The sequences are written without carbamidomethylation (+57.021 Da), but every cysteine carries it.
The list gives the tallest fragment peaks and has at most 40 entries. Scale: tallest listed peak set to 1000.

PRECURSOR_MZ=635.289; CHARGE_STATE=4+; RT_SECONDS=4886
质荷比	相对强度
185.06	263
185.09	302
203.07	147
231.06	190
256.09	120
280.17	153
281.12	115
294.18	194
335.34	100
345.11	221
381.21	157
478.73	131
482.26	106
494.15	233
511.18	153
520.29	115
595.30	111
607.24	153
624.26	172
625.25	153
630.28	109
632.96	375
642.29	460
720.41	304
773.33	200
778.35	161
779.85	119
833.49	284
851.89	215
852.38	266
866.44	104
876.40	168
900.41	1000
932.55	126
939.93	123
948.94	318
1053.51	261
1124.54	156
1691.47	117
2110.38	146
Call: DDNPSLPPFERPEAEAMCTSFK, 0.99
Modifications: only the fixed ones | Share of listed intensity explained: 59% | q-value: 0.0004 | Protein: Albumin (Alb, P07724) | Position in protein: 131-152 | Order taken from the database: P4-L6, E10-A16, F21-K22
Assignments: 185.09 -> int(PS), 203.07 -> a2+, 231.06 -> b2+, 294.18 -> y2+, 345.11 -> b3+, 381.21 -> y3+, 482.26 -> y4+, 511.18 -> b5-H2O+, 624.26 -> b6-H2O+, 625.25 -> b6-NH3+, 632.96 -> y16+++, 642.29 -> y5+, 773.33 -> y6+, 778.35 -> y13++, 851.89 -> y14++, 852.38 -> y14++ isotope, 900.41 -> y15++, 939.93 -> b17-H2O++, 948.94 -> b17++

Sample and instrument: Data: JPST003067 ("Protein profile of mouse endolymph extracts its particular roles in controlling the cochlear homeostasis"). The sample was obtained from Mus musculus. Recorded for this sample: strain: C57BL/6J. The digesting enzyme was trypsin. The mass spectrometer used for acquisition was Q Exactive.